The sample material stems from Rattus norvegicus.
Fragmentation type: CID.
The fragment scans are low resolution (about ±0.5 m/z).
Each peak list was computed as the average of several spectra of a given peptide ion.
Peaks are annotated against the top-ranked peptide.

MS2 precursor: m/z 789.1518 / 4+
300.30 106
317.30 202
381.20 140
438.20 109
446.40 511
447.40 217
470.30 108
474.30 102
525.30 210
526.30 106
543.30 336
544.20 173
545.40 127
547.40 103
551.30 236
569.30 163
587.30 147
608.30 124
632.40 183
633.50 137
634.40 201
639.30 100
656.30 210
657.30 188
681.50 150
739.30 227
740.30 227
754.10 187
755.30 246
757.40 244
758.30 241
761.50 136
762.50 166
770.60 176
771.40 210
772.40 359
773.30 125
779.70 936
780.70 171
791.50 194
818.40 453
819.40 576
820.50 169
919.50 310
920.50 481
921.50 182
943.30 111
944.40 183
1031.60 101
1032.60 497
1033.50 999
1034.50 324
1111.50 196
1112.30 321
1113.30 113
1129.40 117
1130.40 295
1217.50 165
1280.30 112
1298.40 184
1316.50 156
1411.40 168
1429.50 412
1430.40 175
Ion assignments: {"317.30": "b_3", "547.40": "y_4", "569.30": "b_11 2+", "634.40": "y_5", "772.40": "y_14 2+", "818.40": "y_7", "1032.60": "b_10-H2O", "1112.30": "b_22 2+"}
Ranking:
- C(cam)VGSHILGPESGASC(cam)VVQISSPLLASRPM(ox)K [0.90]
Modified residues: carbamidomethylation on C1, carbamidomethylation on C15 and oxidation on M29 | Molecular formula: C133H225N39O43S3 | Calculated mass: 3152.5781 Da | Intensity explained: 15% | Cleavages seen: 7 of 29 | Order not shown by the fragments: C1-G3, S4-S11, G12-V16, V17-P22, L24-A25, R27-K30